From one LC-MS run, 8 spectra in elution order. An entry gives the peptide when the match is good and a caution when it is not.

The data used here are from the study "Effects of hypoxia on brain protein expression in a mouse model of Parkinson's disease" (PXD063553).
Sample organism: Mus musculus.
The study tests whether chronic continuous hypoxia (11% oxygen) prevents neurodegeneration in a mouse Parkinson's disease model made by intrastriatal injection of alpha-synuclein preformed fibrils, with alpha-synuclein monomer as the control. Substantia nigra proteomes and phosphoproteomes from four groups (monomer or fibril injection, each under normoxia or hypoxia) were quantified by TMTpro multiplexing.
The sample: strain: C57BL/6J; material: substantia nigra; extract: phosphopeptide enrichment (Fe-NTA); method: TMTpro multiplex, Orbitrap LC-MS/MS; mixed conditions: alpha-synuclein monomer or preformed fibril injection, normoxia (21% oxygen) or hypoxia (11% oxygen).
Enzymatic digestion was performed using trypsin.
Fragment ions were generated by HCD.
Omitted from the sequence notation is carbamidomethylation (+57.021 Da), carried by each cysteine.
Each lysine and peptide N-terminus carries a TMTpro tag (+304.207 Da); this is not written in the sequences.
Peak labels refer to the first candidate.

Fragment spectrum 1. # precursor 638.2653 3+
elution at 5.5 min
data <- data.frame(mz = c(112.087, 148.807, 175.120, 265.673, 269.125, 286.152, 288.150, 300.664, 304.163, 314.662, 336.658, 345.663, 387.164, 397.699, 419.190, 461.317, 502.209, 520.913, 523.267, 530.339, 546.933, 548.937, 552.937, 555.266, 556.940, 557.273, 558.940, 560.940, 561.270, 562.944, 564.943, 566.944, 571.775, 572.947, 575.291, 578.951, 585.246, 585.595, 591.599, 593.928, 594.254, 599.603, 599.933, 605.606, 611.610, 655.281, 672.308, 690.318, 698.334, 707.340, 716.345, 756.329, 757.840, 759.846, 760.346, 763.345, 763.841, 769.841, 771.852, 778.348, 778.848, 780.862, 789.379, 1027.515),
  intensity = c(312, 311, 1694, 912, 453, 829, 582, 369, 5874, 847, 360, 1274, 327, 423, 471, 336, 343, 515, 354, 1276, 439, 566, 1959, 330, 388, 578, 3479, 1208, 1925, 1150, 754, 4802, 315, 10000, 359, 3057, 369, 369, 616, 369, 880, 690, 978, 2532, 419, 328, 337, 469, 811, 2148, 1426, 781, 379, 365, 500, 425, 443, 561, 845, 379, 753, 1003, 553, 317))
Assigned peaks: immonium R-NH3 112.087 | y(1)+ 175.120 | b(2)-H3PO4++ 265.673 | y(2)-H2O+ 286.152 | y(4)++ 288.150 | y(2)+ 304.163 | b(2)++ 314.662 | y(5)-H2O++ 336.658 | y(5)++ 345.663 | internal-DDR 387.164 | b(4)-H2O++ 397.699 | y(3)+ 419.190 | b(1)+ 461.317 | y(8)-H3PO4++ 502.209 | b(2)-H3PO4+ 530.339 | y(4)+ 575.291 | y(10)-H3PO4++ 594.254 | prec-H3PO4+++ 605.606 | y(5)-H2O+ 672.308 | y(5)+ 690.318 | b(10)-H3PO4++ 756.329
Candidate: RS(ph)PSS(ph)EDDRDER
Confidence in the match: 0.50
Other contenders: RS(ph)PS(ph)SEDDRDER (prob. 0.50)
Too few site-determining ions to place the modification firmly.
Organism: Mus musculus

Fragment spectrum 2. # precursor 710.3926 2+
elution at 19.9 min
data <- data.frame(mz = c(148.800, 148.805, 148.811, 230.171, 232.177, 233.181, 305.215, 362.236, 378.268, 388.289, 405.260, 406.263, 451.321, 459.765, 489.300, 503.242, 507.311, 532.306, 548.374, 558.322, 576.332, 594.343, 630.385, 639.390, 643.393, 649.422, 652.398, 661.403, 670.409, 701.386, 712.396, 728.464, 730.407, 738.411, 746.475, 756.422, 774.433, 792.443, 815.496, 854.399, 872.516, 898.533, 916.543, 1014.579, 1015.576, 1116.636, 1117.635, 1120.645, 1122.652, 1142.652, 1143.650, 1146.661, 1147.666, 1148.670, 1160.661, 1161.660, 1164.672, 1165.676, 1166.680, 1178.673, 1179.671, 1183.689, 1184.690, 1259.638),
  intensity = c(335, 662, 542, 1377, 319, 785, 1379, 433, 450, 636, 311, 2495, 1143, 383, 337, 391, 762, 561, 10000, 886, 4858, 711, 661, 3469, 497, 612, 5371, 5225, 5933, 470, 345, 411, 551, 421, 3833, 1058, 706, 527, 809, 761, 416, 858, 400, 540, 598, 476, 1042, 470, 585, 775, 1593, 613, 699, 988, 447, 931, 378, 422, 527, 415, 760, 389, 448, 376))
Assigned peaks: cleaved tag 305.215 | a(1)+ 378.268 | b(1)+ 406.263 | y(1)+ 451.321 | b(2)-H2O+ 489.300 | b(2)+ 507.311 | y(2)+ 548.374 | b(3)-H3PO4+ 576.332 | y(3)+ 649.422 | prec-H3PO4++ 661.403 | prec-H2O++ 701.386 | y(4)-H2O+ 728.464 | y(4)+ 746.475 | b(5)-H3PO4+ 774.433 | y(5)-H3PO4+ 815.496 | b(5)-H2O+ 854.399 | y(6)-H3PO4+ 916.543
Candidate: TTS(ph)PTPK
Confidence in the match: 0.99
Organism: Mus musculus

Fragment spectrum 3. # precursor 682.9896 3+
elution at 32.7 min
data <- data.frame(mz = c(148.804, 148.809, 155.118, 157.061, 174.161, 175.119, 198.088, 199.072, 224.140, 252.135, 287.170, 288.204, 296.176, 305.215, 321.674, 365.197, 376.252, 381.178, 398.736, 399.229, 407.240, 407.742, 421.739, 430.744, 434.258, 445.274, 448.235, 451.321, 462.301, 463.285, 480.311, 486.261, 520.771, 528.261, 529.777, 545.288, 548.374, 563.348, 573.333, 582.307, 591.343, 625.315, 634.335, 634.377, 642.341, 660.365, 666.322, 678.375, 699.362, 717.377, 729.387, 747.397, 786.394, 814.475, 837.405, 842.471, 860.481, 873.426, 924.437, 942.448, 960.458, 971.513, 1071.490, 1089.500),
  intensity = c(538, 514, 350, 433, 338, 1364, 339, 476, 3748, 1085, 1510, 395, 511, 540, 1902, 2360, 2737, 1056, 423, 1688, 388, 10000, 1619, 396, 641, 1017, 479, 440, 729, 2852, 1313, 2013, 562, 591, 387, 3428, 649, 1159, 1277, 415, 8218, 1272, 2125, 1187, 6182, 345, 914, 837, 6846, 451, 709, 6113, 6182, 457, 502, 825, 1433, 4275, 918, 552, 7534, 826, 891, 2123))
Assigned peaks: y(1)+ 175.119 | internal-GPP 252.135 | y(2)+ 288.204 | cleaved tag 305.215 | y(5)++ 321.674 | b(1)+ 376.252 | b(2)-H2O+ 445.274 | y(3)+ 448.235 | b(2)+ 463.285 | y(4)-NH3+ 528.261 | y(4)+ 545.288 | a(3)+ 563.348 | b(3)-H2O+ 573.333 | b(3)+ 591.343 | y(5)-NH3+ 625.315 | y(5)+ 642.341 | b(4)-H2O+ 660.365 | b(4)+ 678.375 | y(6)+ 699.362 | b(5)-H3PO4+ 747.397 | y(7)+ 786.394 | b(6)-H3PO4+ 860.481 | y(8)+ 873.426 | y(9)-H2O+ 942.448 | y(9)+ 960.458 | y(10)-H2O+ 1071.490 | y(10)+ 1089.500
Candidate: ASQSS(ph)LESSSGPPCIR
Confidence in the match: 0.95
Organism: Mus musculus

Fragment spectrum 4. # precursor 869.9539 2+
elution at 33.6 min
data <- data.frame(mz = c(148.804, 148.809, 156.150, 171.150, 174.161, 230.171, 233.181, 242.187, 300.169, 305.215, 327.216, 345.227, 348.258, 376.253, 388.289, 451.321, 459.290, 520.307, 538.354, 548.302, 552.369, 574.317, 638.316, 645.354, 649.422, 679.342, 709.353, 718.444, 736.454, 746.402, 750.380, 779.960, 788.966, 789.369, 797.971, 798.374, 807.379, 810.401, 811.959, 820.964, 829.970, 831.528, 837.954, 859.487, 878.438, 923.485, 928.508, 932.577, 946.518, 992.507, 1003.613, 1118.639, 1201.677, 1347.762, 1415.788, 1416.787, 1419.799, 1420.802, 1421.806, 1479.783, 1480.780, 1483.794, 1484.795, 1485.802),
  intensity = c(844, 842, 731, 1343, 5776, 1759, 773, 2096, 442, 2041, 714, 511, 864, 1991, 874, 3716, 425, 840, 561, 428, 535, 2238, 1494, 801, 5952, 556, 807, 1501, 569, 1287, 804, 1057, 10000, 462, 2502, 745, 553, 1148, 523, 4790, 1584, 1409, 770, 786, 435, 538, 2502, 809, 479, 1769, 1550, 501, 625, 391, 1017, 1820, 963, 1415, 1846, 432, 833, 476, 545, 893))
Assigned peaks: cleaved tag 305.215 | a(1)+ 348.258 | b(1)+ 376.253 | y(1)+ 451.321 | b(2)-CH4SO+ 459.290 | y(2)+ 552.369 | b(3)-CH4SO+ 574.317 | b(3)+ 638.316 | b(4)-CH4SO+ 645.354 | y(3)+ 649.422 | b(4)+ 709.353 | y(4)-H3PO4+ 718.444 | b(5)-CH4SO+ 746.402 | b(5)+ 810.401 | prec-H3PO4++ 820.964 | y(5)-H3PO4+ 831.528 | prec-CH4SO++ 837.954 | b(6)-CH4SO+ 859.487 | b(6)+ 923.485 | y(6)-H3PO4+ 932.577 | b(7)-H3PO4+ 992.507 | y(7)-H3PO4+ 1003.613 | y(8)-H3PO4+ 1118.639
Candidate: AM(ox)DATLS(ph)PTK
Confidence in the match: 0.99
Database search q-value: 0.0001; Organism: Mus musculus

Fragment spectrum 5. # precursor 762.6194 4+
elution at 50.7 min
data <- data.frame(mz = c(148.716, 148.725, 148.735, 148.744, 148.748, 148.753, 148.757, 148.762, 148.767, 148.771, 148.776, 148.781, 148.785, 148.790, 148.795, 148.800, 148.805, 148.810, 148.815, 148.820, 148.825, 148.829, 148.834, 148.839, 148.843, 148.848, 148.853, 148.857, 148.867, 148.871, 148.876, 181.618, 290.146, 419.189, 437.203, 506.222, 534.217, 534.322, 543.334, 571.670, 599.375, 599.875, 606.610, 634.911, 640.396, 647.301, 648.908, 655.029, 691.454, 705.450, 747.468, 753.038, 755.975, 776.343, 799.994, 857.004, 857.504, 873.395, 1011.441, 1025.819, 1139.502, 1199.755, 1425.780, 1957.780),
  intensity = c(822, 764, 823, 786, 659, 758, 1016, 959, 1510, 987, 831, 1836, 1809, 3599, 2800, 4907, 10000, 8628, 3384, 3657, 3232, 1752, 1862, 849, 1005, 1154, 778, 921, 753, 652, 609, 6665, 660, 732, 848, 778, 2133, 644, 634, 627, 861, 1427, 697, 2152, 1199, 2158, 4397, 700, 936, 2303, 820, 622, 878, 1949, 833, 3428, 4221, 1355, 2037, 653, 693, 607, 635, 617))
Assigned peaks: y(2)+ 290.146 | y(3)+ 419.189 | y(7)++ 437.203 | y(4)+ 534.217 | b(7)-NH3++ 534.322 | b(13)+++ 571.670 | b(8)++ 599.375 | b(9)-NH3++ 640.396 | y(5)+ 647.301 | b(9)++ 648.908 | b(10)++ 705.450 | b(11)-NH3++ 747.468 | b(11)++ 755.975 | y(6)+ 776.343 | b(13)++ 857.004 | b(13)++ 13C 857.504 | y(7)+ 873.395
Candidate: RRPTPATLVLTSDQS(ph)S(ph)PEIDEDR
Confidence in the match: 0.95
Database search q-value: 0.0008; Organism: Mus musculus

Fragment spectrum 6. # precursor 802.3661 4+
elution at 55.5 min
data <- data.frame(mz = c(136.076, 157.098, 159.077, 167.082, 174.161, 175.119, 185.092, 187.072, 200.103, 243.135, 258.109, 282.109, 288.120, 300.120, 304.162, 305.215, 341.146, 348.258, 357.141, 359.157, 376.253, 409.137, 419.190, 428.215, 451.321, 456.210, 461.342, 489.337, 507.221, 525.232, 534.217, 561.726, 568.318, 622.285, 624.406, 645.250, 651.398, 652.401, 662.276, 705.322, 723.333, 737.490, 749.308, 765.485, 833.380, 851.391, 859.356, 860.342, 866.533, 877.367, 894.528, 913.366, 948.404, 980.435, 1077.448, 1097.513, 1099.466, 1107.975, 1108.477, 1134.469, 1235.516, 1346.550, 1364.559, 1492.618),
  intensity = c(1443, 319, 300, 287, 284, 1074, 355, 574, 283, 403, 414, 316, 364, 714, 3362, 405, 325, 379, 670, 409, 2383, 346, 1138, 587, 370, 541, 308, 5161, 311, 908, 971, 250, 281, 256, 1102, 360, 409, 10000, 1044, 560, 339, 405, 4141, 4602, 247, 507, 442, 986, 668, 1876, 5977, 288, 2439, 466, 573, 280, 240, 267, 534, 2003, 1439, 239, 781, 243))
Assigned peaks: immonium Y 136.076 | internal-GV 157.098 | internal-TG 159.077 | internal-PS-H2O 167.082 | y(1)+ 175.119 | internal-PS 185.092 | internal-GE 187.072 | internal-AQ 200.103 | internal-LE 243.135 | internal-QE 258.109 | internal-PSD-H2O 282.109 | internal-ETG 288.120 | internal-PSD 300.120 | y(2)+ 304.162 | cleaved tag 305.215 | internal-TQE-H2O 341.146 | a(1)+ 348.258 | internal-PSDG 357.141 | internal-TQE 359.157 | b(1)+ 376.253 | y(3)+ 419.190 | internal-PTQE 456.210 | a(2)+ 461.342 | b(2)+ 489.337 | y(4)+ 534.217 | a(3)+ 624.406 | y(5)-NH3+ 645.250 | b(3)+ 652.401 | y(5)+ 662.276 | a(4)+ 737.490 | y(6)+ 749.308 | b(4)+ 765.485 | y(7)-H2O+ 859.356 | y(7)-NH3+ 860.342 | a(5)+ 866.533 | y(7)+ 877.367 | b(5)+ 894.528 | y(8)+ 948.404 | y(9)+ 1077.448 | y(21)-H3PO4++ 1107.975 | y(21)-H3PO4++ 13C 1108.477 | y(10)+ 1134.469 | y(11)+ 1235.516 | y(12)-H2O+ 1346.550 | y(12)+ 1364.559 | y(13)+ 1492.618
Candidate: ALYLEPSDGVS(ph)PTQETGEAQSQDDER
Confidence in the match: 0.75
Other contenders: ALYLEPS(ph)DGVSPTQETGEAQSQDDER (prob. 0.20)
Too few site-determining ions to place the modification firmly.
Organism: Mus musculus

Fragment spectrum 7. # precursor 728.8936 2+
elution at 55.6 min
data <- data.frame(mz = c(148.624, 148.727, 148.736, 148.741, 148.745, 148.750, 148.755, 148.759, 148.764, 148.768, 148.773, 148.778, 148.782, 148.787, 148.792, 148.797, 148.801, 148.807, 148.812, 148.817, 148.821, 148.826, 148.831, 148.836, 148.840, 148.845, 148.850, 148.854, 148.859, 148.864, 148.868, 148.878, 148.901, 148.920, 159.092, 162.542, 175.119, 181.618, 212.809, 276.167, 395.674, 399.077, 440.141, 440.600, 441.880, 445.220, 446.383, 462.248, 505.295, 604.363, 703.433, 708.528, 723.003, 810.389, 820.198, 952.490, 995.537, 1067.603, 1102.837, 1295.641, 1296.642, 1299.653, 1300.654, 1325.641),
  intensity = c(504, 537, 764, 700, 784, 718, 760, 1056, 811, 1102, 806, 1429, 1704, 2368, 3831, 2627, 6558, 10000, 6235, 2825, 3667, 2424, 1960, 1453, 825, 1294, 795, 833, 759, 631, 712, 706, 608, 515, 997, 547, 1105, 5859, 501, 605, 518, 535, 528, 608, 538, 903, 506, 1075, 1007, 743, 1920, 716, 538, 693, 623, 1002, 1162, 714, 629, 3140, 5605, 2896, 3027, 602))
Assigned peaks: immonium W 159.092 | y(1)+ 175.119 | y(2)+ 276.167 | y(3)-NH3+ 445.220 | y(3)+ 462.248 | b(2)+ 505.295 | b(3)+ 604.363 | b(4)+ 703.433 | y(7)+ 952.490 | b(6)+ 995.537
Candidate: AEVVYEWTR
Confidence in the match: 0.90
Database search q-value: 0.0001; Organism: Mus musculus

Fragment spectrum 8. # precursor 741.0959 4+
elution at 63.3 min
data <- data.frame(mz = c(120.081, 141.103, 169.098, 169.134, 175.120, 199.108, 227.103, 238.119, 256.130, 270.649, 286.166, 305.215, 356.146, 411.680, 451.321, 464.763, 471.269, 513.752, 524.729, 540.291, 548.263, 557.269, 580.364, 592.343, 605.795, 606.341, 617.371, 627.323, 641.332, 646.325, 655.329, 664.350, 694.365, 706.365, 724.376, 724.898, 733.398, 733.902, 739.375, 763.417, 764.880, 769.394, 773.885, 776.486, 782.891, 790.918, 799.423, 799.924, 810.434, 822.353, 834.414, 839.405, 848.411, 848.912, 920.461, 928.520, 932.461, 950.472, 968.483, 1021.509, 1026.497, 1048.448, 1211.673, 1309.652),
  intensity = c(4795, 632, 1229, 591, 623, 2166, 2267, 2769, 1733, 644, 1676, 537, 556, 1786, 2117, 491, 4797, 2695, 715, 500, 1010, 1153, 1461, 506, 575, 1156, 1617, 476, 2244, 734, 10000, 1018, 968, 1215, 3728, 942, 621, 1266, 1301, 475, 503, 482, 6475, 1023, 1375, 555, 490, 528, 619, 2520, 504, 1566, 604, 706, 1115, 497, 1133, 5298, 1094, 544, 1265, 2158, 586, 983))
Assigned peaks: immonium F 120.081 | internal-PA-CO 141.103 | internal-PA 169.098 | y(1)+ 175.120 | internal-PE-CO 199.108 | internal-PE 227.103 | internal-PAS-H2O 238.119 | internal-PAS 256.130 | y(6)-H3PO4++ 270.649 | cleaved tag 305.215 | y(8)++ 411.680 | b(6)-H3PO4++ 464.763 | y(5)+ 471.269 | b(6)++ 513.752 | y(10)++ 524.729 | y(6)-H3PO4+ 540.291 | b(7)-H2O++ 548.263 | b(7)++ 557.269 | b(8)++ 605.795 | b(9)-H3PO4++ 606.341 | b(3)-H3PO4+ 617.371 | y(7)-H3PO4+ 627.323 | b(9)-H2O++ 646.325 | b(9)++ 655.329 | y(8)-H3PO4+ 724.376 | b(12)-H3PO4++ 733.902 | b(11)++ 739.375 | b(12)-H2O++ 773.885 | b(12)++ 782.891 | b(13)-H3PO4++ 799.423 | b(13)-H3PO4++ 13C 799.924 | y(8)+ 822.353 | b(13)-H2O++ 839.405 | b(13)++ 848.411 | b(13)++ 13C 848.912 | b(6)-H3PO4+ 928.520 | y(10)-H3PO4+ 950.472 | y(11)-H3PO4+ 1021.509 | b(6)+ 1026.497 | y(10)+ 1048.448 | b(9)-H3PO4+ 1211.673 | b(9)+ 1309.652
Candidate: SRS(ph)PVDSPVPASMFAPEPSS(ph)PGAAR
Confidence in the match: 0.90
Other contenders: S(ph)RSPVDSPVPASMFAPEPSS(ph)PGAAR (prob. 0.10)
Too few site-determining ions to place the modification firmly.
Organism: Mus musculus